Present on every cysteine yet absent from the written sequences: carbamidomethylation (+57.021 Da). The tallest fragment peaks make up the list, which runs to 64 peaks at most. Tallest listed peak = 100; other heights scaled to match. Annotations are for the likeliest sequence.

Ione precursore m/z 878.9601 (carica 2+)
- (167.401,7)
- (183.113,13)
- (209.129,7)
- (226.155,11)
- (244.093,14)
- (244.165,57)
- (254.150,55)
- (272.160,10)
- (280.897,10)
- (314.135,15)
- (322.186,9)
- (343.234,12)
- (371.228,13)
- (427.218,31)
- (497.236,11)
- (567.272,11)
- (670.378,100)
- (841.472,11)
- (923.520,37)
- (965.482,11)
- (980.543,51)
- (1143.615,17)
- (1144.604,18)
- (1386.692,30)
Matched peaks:
* 244.165 = y(2)
* 670.378 = y(6)
* 923.520 = y(9)
* 980.543 = y(10)
* 1143.615 = y(11)
* 1386.692 = y(13)
* 272.160 = b(3)
* 371.228 = b(4)
* 226.155 = y(2)-18
* 183.113 = b(2)-18
* 254.150 = b(3)-18
* 343.234 = a(4)
* 244.093 = int NE
* 314.135 = int PTD
* 427.218 = int PTDI
Top candidate: VTAVNEYGPGVPTDIPK
P(correct): 0.90
Alternatives: none found
Chemical formula: C79H125N19O26 | Mass error: +0.8 ppm | Bonds covered: 7 of 16 | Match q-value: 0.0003 | Protein: Titin (Ttn, A2ASS6) | Residues: 20561-20577

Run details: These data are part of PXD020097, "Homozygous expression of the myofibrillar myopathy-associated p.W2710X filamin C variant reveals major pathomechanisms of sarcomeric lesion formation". The sample comes from Mus musculus. Laser microdissection of type I and II soleus fiber sarcoplasm; formic acid lysis, reduction/alkylation, tryptic digestion; ~200 ng peptides on UltiMate 3000 nano LC coupled to Q Exactive, label-free DDA; Mascot search, spectral counting. The sample: material: soleus muscle fiber sarcoplasm, laser-microdissected; extract: tryptic digest. Proteins were proteolysed with trypsin. Acquisition instrument: Q Exactive.